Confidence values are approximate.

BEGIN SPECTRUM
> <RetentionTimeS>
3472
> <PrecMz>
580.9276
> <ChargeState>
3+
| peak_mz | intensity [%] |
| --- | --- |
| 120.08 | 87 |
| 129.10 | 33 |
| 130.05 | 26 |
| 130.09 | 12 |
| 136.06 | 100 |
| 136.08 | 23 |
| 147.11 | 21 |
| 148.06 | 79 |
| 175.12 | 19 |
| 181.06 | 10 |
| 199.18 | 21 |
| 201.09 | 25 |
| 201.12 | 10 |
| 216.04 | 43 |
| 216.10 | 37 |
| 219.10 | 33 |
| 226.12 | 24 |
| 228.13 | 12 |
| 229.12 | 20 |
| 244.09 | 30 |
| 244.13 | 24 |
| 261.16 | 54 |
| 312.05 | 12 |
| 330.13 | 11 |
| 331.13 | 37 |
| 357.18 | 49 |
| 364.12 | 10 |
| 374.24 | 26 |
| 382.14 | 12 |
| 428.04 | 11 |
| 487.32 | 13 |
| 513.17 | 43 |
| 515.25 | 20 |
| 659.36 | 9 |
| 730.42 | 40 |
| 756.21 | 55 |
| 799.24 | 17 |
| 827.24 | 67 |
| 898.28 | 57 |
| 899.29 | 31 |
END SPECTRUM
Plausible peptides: {"HEDMY[Phospho]AAINELINK": "99%"}
Mods: phosphorylation on Y5
Calculated mass: 1739.7590 Da
Precursor error: +1.1 ppm
Cleavages seen: 10 of 13
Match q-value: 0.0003
Protein: YhbH sigma 54 modulator (yfiA, A6TCK4)
Residues: 65-78
Taxon: Klebsiella pneumoniae
Measured neutral mass: 1739.761 Da
Order not fixed by the main ion series: H1-D3, N9-E10
Assigned peaks: 129.10 y1-H2O+, 130.09 y1-NH3+, 136.08 imm. Y, 147.11 y1+, 216.04 imm. Y(ph), 244.13 y2-NH3+, 261.16 y2+, 357.18 int. INE, 364.12 b3-H2O+, 374.24 y3+, 382.14 b3+, 487.32 y4+, 513.17 b4+, 730.42 y6+, 756.21 b5+, 827.24 b6+, 898.28 b7+

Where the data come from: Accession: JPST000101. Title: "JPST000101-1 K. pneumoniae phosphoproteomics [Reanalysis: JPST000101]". Species sampled: Klebsiella pneumoniae. Sample conditions: extract: phosphopeptide enrichment. Peptides were produced with trypsin as the protease. The spectra were recorded on TripleTOF 5600.